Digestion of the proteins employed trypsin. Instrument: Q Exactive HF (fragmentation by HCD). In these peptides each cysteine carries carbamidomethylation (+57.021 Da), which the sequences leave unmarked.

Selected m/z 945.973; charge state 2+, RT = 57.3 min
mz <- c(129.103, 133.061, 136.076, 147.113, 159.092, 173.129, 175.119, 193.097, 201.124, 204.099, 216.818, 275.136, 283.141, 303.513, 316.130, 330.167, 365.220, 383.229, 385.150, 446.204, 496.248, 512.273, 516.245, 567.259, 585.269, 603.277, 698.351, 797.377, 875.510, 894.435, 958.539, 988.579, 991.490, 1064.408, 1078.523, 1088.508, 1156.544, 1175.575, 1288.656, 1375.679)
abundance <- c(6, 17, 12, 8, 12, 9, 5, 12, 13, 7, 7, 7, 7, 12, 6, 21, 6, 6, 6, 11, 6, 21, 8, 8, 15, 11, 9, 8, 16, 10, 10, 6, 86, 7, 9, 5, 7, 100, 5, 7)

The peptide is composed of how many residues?
It contains 16 residues.

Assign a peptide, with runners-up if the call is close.
SLEWSIPSPPPEYNFK
Confidence: 99%

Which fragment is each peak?
y1-H2O = 129.103, Imm-Y = 136.076, y1 = 147.113, Imm-W = 159.092, a2 = 173.129, b2 = 201.124, internal EW = 316.130, b3 = 330.167, y8 2+ = 496.248, b4 = 516.245, b5-H2O = 585.269, b5 = 603.277, b6-H2O = 698.351, y6 = 797.377, y7 = 894.435, y8 = 991.490, y9 = 1078.523, y10 = 1175.575, y11 = 1288.656, y12 = 1375.679

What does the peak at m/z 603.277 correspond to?
The ion observed at m/z 603.277 is b5. It represents the first 5 residues (SLEWS), charge 1+.

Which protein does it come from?
Cytochrome c oxidase subunit 1 (ctaD, A0ABT6TQA1, Cohnella hashimotonis), residues 489 to 504.

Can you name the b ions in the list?
b2, b3, b4 and b5.

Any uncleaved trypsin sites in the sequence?
None.